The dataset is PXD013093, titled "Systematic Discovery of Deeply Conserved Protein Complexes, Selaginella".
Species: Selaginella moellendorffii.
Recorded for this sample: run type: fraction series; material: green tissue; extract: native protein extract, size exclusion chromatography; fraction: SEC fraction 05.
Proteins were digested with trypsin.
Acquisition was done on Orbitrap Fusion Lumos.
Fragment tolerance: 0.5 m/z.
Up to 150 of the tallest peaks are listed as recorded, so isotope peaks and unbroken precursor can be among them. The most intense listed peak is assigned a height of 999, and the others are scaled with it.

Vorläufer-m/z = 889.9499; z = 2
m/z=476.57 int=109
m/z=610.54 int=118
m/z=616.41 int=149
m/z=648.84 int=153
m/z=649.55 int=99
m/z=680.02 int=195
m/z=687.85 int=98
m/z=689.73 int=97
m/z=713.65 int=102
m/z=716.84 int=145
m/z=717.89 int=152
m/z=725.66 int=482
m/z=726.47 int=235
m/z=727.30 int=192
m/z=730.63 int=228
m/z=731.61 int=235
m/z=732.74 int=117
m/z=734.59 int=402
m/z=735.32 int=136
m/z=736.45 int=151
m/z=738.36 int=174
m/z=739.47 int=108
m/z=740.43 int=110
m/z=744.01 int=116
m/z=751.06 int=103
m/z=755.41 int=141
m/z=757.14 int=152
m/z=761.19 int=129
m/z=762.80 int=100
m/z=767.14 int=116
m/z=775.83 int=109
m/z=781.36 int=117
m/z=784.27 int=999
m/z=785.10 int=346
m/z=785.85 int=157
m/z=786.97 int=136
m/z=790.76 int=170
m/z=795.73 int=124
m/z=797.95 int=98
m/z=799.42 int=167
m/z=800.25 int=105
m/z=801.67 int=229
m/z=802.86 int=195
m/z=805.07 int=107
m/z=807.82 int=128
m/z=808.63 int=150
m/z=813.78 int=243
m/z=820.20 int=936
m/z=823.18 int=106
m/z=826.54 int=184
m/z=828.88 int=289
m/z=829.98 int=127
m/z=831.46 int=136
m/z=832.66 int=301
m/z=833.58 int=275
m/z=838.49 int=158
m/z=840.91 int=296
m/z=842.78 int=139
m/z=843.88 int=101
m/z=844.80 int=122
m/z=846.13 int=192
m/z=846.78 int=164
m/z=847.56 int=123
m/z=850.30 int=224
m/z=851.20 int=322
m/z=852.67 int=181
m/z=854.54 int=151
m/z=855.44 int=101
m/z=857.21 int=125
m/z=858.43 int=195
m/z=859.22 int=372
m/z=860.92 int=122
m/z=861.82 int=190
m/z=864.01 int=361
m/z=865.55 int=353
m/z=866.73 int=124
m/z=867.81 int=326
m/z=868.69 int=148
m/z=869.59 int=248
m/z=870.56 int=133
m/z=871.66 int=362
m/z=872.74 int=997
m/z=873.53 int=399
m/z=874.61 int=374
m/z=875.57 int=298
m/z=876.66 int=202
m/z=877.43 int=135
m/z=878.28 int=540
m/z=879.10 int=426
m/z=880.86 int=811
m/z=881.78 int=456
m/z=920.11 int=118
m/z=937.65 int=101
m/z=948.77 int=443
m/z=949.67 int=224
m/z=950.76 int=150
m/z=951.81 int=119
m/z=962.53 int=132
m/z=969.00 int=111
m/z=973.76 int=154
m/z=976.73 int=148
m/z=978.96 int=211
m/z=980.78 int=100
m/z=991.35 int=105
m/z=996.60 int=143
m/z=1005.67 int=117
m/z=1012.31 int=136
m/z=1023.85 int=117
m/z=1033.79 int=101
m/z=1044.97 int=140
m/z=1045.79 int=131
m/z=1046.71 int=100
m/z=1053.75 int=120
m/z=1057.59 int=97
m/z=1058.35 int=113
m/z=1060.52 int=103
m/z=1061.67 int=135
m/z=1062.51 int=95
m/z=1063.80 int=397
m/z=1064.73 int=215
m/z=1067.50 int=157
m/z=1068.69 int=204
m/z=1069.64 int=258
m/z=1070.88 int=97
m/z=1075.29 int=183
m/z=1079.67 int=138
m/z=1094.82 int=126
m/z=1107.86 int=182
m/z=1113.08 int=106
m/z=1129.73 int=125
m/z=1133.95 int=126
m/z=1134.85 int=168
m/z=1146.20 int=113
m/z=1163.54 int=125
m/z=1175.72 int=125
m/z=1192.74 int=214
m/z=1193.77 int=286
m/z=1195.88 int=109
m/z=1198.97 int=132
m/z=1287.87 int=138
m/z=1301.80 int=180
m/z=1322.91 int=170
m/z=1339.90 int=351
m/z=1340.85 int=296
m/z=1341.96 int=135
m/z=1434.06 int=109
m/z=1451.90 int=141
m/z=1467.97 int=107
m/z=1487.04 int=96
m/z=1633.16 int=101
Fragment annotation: 616.41 y5 | 730.63 y6 +N | 801.67 y7 +A | 948.77 y8 +F | 1063.80 y9 +D | 1192.74 y10 +E | 1339.90 y11 +F | 734.59 y12(2+) +Q | 784.27 y13(2+) +V | 1467.97 y12 or b13-H2O | 880.86 prec-H2O(2+) | 949.67 y8+i | 1064.73 y9+i | 1340.85 y11+i
Interpretation: VLVQFEDFANHNAFK (very strong)
Calculated monoisotopic mass: 1777.8788 Da | Precursor error: +3.6 ppm | Share of listed intensity explained: 17% | Bond coverage: 9 of 14 | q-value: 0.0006 | Precursor neutral mass: 1777.885 Da